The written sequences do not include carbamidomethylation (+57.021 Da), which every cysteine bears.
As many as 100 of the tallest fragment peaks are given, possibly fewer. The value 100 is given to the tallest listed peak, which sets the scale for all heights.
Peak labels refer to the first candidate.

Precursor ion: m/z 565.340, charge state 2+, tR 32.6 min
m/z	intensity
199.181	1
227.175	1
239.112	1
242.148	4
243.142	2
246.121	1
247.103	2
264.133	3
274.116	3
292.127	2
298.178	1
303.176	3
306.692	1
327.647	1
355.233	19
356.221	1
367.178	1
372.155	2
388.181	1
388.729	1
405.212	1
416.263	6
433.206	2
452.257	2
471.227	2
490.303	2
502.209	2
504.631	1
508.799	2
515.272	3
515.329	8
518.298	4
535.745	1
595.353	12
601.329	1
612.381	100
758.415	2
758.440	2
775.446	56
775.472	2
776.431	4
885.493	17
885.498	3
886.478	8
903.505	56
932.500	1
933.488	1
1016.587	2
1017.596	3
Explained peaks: 199.181 is a2 | 227.175 is b2 | 242.148 is internal-IQ | 264.133 is internal-QY-CO | 292.127 is internal-QY | 298.178 is y5-NH3++ | 303.176 is y2 | 306.692 is y5++ | 355.233 is b3 | 405.212 is internal-IQY | 416.263 is y3 | 452.257 is y7++ | 490.303 is a4 | 508.799 is y8++ | 515.329 is y4 | 518.298 is b4 | 595.353 is y5-NH3 | 612.381 is y5 | 758.415 is y6-NH3 | 775.446 is y6 | 886.478 is y7-NH3 | 903.505 is y7 | 1016.587 is y8
Peptide: IIQYPVIQR
Estimated confidence: secure, 99%
Other possibilities: none
PTMs: none | Theoretical neutral mass: 1128.6655 Da | Bond coverage: 7 of 8 | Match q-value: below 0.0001 | Source protein: Stomatin/prohibitin-related protein (CCNA_02619, A0A0H3CA87) | Position in protein: 87-95 | Organism: Caulobacter vibrioides | Precursor neutral mass: 1128.665 Da

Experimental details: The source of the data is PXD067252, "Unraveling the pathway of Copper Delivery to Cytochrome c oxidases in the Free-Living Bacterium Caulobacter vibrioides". Organism: Caulobacter vibrioides NA1000. Sample conditions: strain: NA1000; material: whole cells. enzyme=trypsin. The instrument used was timsTOF Pro.